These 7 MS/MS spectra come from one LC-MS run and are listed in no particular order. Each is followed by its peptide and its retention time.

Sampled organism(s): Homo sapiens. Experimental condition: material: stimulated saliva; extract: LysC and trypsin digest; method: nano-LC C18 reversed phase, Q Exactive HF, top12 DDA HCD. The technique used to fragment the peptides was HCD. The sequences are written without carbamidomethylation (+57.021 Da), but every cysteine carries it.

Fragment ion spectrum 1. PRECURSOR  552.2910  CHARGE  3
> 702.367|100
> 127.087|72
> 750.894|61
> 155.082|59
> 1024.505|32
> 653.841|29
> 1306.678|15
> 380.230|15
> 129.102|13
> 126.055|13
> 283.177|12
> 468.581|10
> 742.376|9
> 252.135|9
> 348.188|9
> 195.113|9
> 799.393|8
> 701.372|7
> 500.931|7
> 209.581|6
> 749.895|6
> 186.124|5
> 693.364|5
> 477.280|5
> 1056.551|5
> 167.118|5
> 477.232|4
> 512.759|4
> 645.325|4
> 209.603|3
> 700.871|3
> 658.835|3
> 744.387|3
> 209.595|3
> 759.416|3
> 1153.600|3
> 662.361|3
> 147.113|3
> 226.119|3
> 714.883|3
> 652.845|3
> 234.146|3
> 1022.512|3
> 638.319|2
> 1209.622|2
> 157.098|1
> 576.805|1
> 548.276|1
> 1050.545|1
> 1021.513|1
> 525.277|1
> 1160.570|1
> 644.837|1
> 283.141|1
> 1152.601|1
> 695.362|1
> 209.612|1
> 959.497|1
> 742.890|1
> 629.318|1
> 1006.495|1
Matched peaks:
147.113,y1
234.146,y2
348.188,y4
477.232,y5
645.325,y7
742.376,y8
799.393,y9
1024.505,y11
512.759,y11^2+
1152.601,y12
576.805,y12^2+
1209.622,y13
1306.678,y14
653.841,y14^2+
702.367,y15^2+
468.581,y15^3+
750.894,y16^2+
500.931,y16^3+
155.082,b2
252.135,b3
129.102,y1-18
1006.495,y11-18
644.837,y14-18^2+
693.364,y15-18^2+
127.087,a2
167.118,int PP-28
186.124,int GK
195.113,int PP
226.119,int PQ
283.141,int PQG
283.177,int PGK
380.230,int PPGK
477.280,int PPPGK
Proposed sequence: GPPPPGKPQGPPAQ[Deamidated]GGSK
Probability correct: 0.99
RT (min): 37.4

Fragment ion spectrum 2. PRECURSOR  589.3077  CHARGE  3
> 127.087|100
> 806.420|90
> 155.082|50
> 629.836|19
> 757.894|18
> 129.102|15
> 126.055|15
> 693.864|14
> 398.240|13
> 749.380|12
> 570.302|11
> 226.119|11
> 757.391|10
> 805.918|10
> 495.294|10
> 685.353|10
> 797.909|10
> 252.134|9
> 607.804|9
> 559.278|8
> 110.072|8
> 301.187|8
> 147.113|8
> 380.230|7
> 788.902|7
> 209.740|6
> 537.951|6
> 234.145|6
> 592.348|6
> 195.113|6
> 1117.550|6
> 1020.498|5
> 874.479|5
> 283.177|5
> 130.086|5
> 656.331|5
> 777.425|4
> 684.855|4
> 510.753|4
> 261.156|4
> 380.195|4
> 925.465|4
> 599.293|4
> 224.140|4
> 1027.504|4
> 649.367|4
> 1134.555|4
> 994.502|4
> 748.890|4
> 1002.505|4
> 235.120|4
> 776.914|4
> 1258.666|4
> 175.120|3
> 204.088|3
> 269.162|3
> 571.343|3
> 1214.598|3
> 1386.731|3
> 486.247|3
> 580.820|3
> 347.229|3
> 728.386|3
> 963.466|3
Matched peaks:
147.113,y1
301.187,y3
398.240,y4
495.294,y5
592.348,y6
649.367,y7
777.425,y8
874.479,y9
1258.666,y13
629.836,y13^2+
1386.731,y14
693.864,y14^2+
757.894,y15^2+
806.420,y16^2+
537.951,y16^3+
570.302,y17^3+
155.082,b2
252.134,b3
380.195,b4
1117.550,b11
559.278,b11^2+
129.102,y1-18
130.086,y1-17
283.177,y3-18
380.230,y4-18
685.353,y14-17^2+
749.380,y15-17^2+
797.909,y16-17^2+
486.247,b10-18^2+
127.087,a2
224.140,a3
195.113,int PP
226.119,int PQ
Proposed sequence: GPPQQGGNRPQGPPPPGK
Probability correct: 0.99
RT (min): 34.5

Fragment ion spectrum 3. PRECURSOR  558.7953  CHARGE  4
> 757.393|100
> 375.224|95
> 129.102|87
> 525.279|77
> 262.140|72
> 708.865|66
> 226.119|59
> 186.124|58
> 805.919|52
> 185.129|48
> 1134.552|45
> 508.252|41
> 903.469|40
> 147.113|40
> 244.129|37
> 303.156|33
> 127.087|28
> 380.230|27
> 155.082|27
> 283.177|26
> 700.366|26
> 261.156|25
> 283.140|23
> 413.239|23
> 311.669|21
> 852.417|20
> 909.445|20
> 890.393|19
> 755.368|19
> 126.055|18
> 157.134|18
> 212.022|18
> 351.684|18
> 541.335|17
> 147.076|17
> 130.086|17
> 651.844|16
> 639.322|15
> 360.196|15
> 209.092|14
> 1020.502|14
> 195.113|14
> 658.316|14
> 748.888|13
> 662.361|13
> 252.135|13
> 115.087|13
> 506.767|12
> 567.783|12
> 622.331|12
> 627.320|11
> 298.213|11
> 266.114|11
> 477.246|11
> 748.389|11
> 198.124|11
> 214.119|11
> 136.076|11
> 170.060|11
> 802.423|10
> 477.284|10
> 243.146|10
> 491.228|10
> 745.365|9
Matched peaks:
147.113,y1
261.156,y2
658.316,y6
755.368,y7
852.417,y8
909.445,y9
1134.552,y11
567.783,y11^2+
708.865,y14^2+
757.393,y15^2+
805.919,y16^2+
243.146,b2
525.279,b5
622.331,b6
311.669,b6^2+
360.196,b7^2+
662.361,b13^2+
129.102,y1-18
130.086,y1-17
244.129,y2-17
748.389,y15-18^2+
226.119,b2-17
508.252,b5-17
303.156,b6-17^2+
351.684,b7-17^2+
477.246,b10-17^2+
127.087,int GP-28
155.082,int GP
186.124,int GK
195.113,int PP
252.135,int GPP
283.140,int PQG
283.177,int PGK
380.230,int PPGK
477.284,int PPPGK
748.888,y15-18^2+ 13C
Proposed sequence: NKPQGPPPPGKPQGPPPQGDNK
Probability correct: 0.99
RT (min): 37.6

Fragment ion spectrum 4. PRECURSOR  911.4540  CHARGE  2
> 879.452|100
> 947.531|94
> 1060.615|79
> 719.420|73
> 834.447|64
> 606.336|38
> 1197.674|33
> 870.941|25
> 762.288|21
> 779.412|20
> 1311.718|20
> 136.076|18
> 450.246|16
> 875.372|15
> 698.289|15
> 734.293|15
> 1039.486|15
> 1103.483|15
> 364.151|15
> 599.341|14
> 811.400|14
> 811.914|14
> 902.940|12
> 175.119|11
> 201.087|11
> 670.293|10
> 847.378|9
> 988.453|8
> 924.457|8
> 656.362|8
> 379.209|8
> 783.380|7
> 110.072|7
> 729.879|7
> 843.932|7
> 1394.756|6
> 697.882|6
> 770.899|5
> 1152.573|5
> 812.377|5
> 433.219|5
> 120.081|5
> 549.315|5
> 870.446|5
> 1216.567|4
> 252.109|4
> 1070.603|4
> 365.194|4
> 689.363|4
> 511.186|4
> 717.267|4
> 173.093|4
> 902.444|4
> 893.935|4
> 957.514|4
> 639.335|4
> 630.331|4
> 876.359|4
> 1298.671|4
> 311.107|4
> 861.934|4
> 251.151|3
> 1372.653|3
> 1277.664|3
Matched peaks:
175.119,y1
379.209,y3
450.246,y4
549.315,y5
606.336,y6
719.420,y7
834.447,y8
947.531,y9
1060.615,y10
1197.674,y11
599.341,y11^2+
1311.718,y12
656.362,y12^2+
729.879,y13^2+
201.087,b2
364.151,b3
511.186,b4
762.288,b6
875.372,b7
988.453,b8
1103.483,b9
1216.567,b10
1372.653,b12
433.219,y4-17
1394.756,y13-64
697.882,y13-64^2+
698.289,b6-64
924.457,b8-64
1039.486,b9-64
1152.573,b10-64
173.093,a2
734.293,a6
847.378,a7
879.452,prec-64^2+
902.444,prec-18^2+
902.940,prec-17^2+
251.151,int HL
252.109,int NH
311.107,int YM[Oxidation]
365.194,int NHL
110.072,immonium H
120.081,immonium F
136.076,immonium Y
Proposed sequence: AEYM[Oxidation]NHLIDIGVAGFR
Probability correct: 0.99
RT (min): 127.2

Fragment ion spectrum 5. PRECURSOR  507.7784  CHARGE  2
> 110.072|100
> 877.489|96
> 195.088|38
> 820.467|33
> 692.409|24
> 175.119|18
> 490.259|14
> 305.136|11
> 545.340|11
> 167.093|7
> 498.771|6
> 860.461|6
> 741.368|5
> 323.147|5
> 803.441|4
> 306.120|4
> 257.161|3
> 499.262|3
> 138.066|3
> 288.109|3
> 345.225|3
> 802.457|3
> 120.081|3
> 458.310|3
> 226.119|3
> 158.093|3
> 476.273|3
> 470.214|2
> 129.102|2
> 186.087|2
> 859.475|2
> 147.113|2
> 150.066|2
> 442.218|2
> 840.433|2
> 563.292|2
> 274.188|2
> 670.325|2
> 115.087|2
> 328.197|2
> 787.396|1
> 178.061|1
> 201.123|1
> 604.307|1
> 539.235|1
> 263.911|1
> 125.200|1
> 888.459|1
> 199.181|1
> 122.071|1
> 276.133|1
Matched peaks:
175.119,y1
274.188,y2
345.225,y3
458.310,y4
545.340,y5
692.409,y6
820.467,y7
877.489,y8
195.088,b2
323.147,b3
470.214,b4
670.325,b6
741.368,b7
840.433,b8
158.093,y1-17
257.161,y2-17
328.197,y3-17
802.457,y7-18
803.441,y7-17
859.475,y8-18
860.461,y8-17
305.136,b3-18
306.120,b3-17
539.235,b5-18
167.093,a2
442.218,a4
498.771,prec-18^2+
499.262,prec-17^2+
186.087,int GQ
201.123,int SL
276.133,int QF
110.072,immonium H
120.081,immonium F
Proposed sequence: HGQFSLAVR
Probability correct: 0.99
RT (min): 68.0

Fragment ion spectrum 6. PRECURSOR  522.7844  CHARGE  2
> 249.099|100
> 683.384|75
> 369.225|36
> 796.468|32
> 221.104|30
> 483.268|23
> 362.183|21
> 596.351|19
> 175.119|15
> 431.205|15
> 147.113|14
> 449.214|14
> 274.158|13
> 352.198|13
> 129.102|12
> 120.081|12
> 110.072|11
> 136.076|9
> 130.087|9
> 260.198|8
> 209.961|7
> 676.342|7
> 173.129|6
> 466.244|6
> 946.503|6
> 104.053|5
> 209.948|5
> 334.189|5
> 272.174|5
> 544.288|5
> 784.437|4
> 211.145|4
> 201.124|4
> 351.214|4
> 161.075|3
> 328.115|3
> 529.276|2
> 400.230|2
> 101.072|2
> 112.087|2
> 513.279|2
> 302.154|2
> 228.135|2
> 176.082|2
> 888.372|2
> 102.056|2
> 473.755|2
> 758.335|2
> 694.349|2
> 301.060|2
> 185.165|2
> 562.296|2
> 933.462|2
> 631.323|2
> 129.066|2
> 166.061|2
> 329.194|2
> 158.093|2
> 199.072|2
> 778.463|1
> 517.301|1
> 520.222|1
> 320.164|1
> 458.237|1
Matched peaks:
175.119,y1
272.174,y2
369.225,y3
483.268,y4
596.351,y5
683.384,y6
796.468,y7
249.099,b2
362.183,b3
449.214,b4
562.296,b5
676.342,b6
158.093,y1-17
351.214,y3-18
352.198,y3-17
466.244,y4-17
778.463,y7-18
431.205,b4-18
544.288,b5-18
221.104,a2
334.189,a3
173.129,int IS-28
201.124,int IS
228.135,int LN
101.072,immonium Q
110.072,immonium H
112.087,immonium R-17
Proposed sequence: [Gln->pyro-Glu]-QHISLNPPR
Probability correct: 0.99
RT (min): 84.5

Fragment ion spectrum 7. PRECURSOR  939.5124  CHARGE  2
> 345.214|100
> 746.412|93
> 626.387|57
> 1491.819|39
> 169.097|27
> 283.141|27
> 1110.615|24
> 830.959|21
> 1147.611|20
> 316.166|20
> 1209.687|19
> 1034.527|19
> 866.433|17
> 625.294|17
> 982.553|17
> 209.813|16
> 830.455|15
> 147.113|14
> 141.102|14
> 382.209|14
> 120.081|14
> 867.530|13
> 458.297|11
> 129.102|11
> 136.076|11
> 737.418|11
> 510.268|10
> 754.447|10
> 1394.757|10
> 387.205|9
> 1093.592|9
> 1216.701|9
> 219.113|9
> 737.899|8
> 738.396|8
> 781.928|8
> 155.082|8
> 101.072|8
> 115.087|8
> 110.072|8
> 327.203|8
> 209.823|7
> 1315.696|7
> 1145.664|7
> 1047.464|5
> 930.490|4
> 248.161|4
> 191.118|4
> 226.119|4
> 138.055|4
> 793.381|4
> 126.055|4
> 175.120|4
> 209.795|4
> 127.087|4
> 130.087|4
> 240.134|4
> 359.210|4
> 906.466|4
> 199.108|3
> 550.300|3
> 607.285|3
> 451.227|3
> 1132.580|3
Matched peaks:
147.113,y1
248.161,y2
345.214,y3
458.297,y4
626.387,y6
754.447,y7
867.530,y8
982.553,y9
1110.615,y10
1209.687,y11
1394.757,y13
1491.819,y14
746.412,y14^2+
781.928,y15^2+
830.455,y16^2+
219.113,b2
316.166,b3
387.205,b4
129.102,y1-18
130.087,y1-17
327.203,y3-18
737.418,y7-17
1093.592,y10-17
737.899,y14-17^2+
191.118,a2
359.210,a4
127.087,int PG-28
141.102,int AP-28
155.082,int PG
169.097,int AP
199.108,int PT
226.119,int QP
240.134,int APA
283.141,int PGQ
382.209,int PGQV
451.227,int PAPGQ
510.268,int PGQVQ
550.300,int PAPGQV
625.294,int PGQVQD
101.072,immonium Q
120.081,immonium F
738.396,y14-17^2+ 13C
830.959,y16^2+ 13C
Proposed sequence: FAPAPGQVQDIQPALPTK
Probability correct: 0.99
RT (min): 114.9